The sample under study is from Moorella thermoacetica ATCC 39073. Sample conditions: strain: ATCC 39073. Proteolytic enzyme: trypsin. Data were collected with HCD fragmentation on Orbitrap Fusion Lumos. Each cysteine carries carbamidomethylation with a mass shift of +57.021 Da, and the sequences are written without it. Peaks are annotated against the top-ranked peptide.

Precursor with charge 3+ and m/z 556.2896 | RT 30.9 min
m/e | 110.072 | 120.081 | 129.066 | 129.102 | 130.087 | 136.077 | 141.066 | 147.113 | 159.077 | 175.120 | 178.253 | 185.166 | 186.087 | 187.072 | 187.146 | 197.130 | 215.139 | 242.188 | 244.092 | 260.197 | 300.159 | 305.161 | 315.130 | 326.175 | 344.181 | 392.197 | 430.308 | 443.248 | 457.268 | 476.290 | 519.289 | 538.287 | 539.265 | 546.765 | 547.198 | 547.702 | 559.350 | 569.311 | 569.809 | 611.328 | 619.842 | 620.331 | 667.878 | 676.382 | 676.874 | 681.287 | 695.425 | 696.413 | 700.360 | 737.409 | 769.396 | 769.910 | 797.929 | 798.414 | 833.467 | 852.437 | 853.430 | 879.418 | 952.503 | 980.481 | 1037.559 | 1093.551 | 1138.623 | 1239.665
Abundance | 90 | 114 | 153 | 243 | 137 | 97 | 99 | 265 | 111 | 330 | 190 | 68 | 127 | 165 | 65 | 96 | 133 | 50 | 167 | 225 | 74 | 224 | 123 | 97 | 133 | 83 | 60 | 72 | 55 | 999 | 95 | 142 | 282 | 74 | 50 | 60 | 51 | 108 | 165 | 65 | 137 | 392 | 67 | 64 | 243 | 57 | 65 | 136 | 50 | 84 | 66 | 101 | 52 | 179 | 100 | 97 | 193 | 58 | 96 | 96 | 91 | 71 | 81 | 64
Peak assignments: 147.113 -> y1 +K, 260.197 -> y2 +L, 430.308 -> y4 +AV, 559.350 -> y5 +Q[Deamidated], 696.413 -> y6 +H, 833.467 -> y7 +H, 1037.559 -> y9 +GF, 519.289 -> y9^2+, 1138.623 -> y10 +T, 569.809 -> y10^2+, 1239.665 -> y11 +T, 620.331 -> y11^2+, 676.874 -> y12^2+ +L, 769.910 -> y14^2+ +GE, 798.414 -> y15^2+ +G, 129.066 -> b2 +AG, 186.087 -> b3 +G, 315.130 -> b4 +E, 129.102 -> y1-H2O, 130.087 -> y1-NH3, 242.188 -> y2-H2O, 611.328 -> y11-H2O^2+, 667.878 -> y12-H2O^2+, 244.092 -> int(GGE), 300.159 -> int(GEL), 110.072 -> imm. H, 120.081 -> imm. F
Putative peptide: AGGELTTGFHHQ[Deamidated]AVLK
How sure: near certain
Monoisotopic mass: 1665.8475 Da
Mass error: -0.3 ppm
Intensity explained: 43%
Cleavages seen: 13 of 15
Residues whose order the peaks leave open: G8-F9, A13-V14